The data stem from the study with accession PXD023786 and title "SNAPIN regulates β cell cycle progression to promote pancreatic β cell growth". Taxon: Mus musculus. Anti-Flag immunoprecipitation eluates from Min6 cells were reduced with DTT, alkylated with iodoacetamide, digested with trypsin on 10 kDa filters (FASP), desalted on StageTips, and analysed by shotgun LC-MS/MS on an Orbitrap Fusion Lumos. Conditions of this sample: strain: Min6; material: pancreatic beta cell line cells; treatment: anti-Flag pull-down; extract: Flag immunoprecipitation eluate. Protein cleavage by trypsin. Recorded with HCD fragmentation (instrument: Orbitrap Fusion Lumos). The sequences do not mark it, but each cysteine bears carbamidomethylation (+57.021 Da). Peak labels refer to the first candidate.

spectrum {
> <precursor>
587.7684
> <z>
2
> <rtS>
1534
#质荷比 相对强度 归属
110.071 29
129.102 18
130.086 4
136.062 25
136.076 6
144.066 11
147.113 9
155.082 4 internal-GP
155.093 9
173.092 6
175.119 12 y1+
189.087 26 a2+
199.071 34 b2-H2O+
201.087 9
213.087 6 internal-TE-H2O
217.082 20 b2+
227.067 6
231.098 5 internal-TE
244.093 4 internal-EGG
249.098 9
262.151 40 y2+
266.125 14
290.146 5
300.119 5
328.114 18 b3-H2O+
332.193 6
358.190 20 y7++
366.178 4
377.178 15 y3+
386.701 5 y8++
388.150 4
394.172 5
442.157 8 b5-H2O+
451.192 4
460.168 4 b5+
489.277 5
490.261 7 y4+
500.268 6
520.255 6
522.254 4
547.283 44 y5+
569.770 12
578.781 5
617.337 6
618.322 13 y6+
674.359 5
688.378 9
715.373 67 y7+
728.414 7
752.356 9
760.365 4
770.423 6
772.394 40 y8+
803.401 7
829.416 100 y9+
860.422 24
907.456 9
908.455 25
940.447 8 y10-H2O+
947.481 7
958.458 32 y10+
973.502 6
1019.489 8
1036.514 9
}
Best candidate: DTEGGPAGLDSR (secure, 99%)
PTMs: none
Monoisotopic mass: 1173.5262 Da
Bonds covered: 10 of 11
Measured neutral mass: 1173.522 Da
Order taken from the database: D1-T2